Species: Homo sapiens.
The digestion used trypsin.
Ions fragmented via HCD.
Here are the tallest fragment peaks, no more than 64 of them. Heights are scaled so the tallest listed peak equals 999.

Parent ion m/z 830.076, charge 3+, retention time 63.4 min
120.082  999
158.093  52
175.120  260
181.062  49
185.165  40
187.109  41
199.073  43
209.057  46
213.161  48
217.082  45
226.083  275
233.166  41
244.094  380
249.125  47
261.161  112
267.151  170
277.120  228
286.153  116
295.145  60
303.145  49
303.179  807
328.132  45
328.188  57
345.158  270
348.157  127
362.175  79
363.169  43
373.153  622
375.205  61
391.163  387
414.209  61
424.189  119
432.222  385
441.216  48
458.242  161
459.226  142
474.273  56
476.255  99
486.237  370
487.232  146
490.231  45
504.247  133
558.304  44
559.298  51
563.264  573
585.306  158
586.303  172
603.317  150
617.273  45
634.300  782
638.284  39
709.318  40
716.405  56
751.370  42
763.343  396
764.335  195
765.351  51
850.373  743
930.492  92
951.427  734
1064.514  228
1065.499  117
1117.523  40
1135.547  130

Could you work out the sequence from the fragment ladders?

The uncharged mass of the precursor at m/z 830.076 (3+) is 2487.206 Da.

y series | from C-terminus | start H2O + H+ (19.018):
y1 175.120: +156.102 = R
y2 303.179: +128.059 = Q
y3 432.222: +129.043 = E
y4 563.264: +131.042 = M
y5 634.300: +71.036 = A
y6 763.343: +129.043 = E
y7 850.373: +87.030 = S
y8 951.427: +101.054 = T
y9 1064.514: +113.087 = L/I
y10 1135.547: +71.033 = A
What is left from the last y ion to MH+: 1352.67 = a gap, not read here

b series, read from the N-terminus, beginning at a proton (1.007):
b2 244.094: +243.087 = maybe D + Q, or E + N, or G + W; order not shown
b3 391.163: +147.069 = F
b4 504.247: +113.084 = L/I
b5 603.317: +99.070 = V
b6 716.405: +113.088 = L/I
b8 930.492: +214.087 = maybe D + V; order not shown

Between the cleavages of b 930.492 and y 1135.547, by the precursor mass: 423.18 = a gap, not read here

That gives <gap 243.087>FLVL<gap 214.087><gap 423.18>ALTSEAMEQR; these steps do not settle the rest. Mass does not tell L from I, so L stands for either.

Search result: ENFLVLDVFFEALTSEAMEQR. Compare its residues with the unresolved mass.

243.087 Da is EN, whose residues add up to 243.086.
214.087 Da is DV, whose residues add up to 214.095.
423.18 Da is FFE, whose residues add up to 423.179.
Its calculated mass is 2487.199 Da, and the precursor gives 2487.206.

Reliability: 0.99
Fragment ions:
120.082	Imm-F
158.093	y1-NH3
175.120	y1
185.165	int(LV-CO)
199.073	int(SE-H2O)
213.161	int(LV)
217.082	int(SE)
226.083	b2-H2O
233.166	int(FL-CO)
244.094	b2
249.125	int(FE-CO)
261.161	int(FL)
267.151	int(FF-CO)
277.120	int(FE)
286.153	y2-NH3
295.145	int(FF)
303.179	y2
328.188	int(VLD)
348.157	int(FEA)
362.175	int(DVF)
363.169	a3
373.153	b3-H2O
375.205	int(NFL)
391.163	b3
414.209	y3-H2O
424.189	int(FFE)
432.222	y3
474.273	int(NFLV)
476.255	a4
486.237	b4-H2O
504.247	b4
563.264	y4
585.306	b5-H2O
603.317	b5
617.273	y5-NH3
634.300	y5
716.405	b6
763.343	y6
850.373	y7
930.492	b8
951.427	y8
1064.514	y9
1135.547	y10